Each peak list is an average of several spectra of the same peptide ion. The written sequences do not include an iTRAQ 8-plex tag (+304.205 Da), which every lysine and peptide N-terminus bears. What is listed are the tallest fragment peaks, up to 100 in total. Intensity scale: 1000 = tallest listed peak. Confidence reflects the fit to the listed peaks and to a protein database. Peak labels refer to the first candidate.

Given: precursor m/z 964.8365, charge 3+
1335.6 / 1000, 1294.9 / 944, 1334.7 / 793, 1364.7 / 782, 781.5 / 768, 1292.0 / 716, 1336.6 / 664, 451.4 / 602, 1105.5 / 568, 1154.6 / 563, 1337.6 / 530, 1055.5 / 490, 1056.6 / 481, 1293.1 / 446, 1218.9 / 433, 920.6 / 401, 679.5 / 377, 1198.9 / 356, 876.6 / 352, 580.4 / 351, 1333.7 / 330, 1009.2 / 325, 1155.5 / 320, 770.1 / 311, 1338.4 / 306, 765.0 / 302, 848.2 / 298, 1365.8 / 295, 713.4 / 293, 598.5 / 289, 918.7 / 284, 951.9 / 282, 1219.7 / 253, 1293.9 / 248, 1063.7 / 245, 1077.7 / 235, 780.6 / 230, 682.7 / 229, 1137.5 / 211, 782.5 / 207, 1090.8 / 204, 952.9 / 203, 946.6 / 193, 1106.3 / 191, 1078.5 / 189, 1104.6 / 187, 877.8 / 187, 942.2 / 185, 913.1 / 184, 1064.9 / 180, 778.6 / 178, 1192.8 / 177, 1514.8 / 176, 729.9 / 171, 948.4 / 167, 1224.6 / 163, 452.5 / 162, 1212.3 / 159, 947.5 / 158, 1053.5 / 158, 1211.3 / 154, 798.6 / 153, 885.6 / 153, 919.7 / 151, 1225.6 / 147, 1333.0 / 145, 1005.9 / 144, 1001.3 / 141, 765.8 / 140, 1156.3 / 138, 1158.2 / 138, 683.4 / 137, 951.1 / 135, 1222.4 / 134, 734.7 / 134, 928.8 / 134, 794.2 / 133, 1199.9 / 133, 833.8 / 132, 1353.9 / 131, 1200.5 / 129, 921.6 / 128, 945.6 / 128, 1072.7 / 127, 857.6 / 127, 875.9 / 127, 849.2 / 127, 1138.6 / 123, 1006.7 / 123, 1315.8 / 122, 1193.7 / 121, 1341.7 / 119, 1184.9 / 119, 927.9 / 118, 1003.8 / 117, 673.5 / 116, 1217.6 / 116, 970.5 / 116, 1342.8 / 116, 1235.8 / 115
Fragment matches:
- 451.4: y1
- 452.5: y1 M+1
- 580.4: y2-H2O
- 598.5: y2
- 713.4: y3
- 765.0: y10++
- 781.5: b4
- 782.5: b4 M+1
- 857.6: y12++
- 876.6: y4
- 877.8: y4 M+1
- 1009.2: b16++
- 1090.8: y6 or b17++
- 1104.6: b7-H2O
- 1293.9: b9
- 1364.7: b10
- 1365.8: b10 M+1
Likeliest peptide: MVFVPEDGNAPVELDVYDFK - 99%
Protein: Isocitrate dehydrogenase [NADP], chloroplastic/mitochondrial (At5g14590, Q8LPJ5)

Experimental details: Biological source: Arabidopsis thaliana. Ions fragmented via CID. Fragment tolerance: 0.5 m/z.